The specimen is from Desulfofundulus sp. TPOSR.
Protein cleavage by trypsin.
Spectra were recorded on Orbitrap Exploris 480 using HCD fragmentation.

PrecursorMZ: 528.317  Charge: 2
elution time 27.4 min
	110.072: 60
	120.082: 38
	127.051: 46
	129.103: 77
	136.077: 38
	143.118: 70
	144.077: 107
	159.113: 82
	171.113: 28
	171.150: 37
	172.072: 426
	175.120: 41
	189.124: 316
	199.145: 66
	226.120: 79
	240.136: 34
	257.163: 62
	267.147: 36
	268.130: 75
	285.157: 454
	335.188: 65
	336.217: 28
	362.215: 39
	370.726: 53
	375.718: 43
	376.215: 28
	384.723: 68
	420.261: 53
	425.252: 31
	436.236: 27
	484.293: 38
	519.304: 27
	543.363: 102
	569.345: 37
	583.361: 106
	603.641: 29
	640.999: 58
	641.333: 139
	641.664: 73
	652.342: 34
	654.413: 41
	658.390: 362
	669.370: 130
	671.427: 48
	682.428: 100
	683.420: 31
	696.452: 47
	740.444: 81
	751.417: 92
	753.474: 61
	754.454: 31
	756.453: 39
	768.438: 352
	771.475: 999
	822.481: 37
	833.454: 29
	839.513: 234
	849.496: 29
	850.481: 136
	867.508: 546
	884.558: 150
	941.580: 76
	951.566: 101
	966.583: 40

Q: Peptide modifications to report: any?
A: The answer is no.

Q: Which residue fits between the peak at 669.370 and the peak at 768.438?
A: The gap amounts to 99.068; the matching residue is valine (V) at residue mass 99.068.

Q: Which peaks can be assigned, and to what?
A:
y2: 189.124
y5: 543.363
y6: 658.390
y7: 771.475
y8: 884.558
y9: 941.580
b2: 172.072
b3: 285.157
b6: 669.370
b6 2+: 335.188
b7: 768.438
b7 2+: 384.723
b8: 867.508
b9: 966.583
y2-H2O: 171.113
y7-NH3: 754.454
b3-H2O: 267.147
b3-NH3: 268.130
b6-NH3: 652.342
b7-NH3: 751.417
b7-H2O 2+: 375.718
b8-H2O: 849.496
b8-NH3: 850.481
b8-H2O 2+: 425.252
a2: 144.077
a3: 257.163
a7: 740.444
a8: 839.513
VV-CO internal: 171.150
VV internal: 199.145

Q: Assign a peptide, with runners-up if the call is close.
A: NGLIDRVVVA
Reliability: confident

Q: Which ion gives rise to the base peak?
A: Identity of m/z 771.475: y7 - the last 7 residues (IDRVVVA), charge 1+.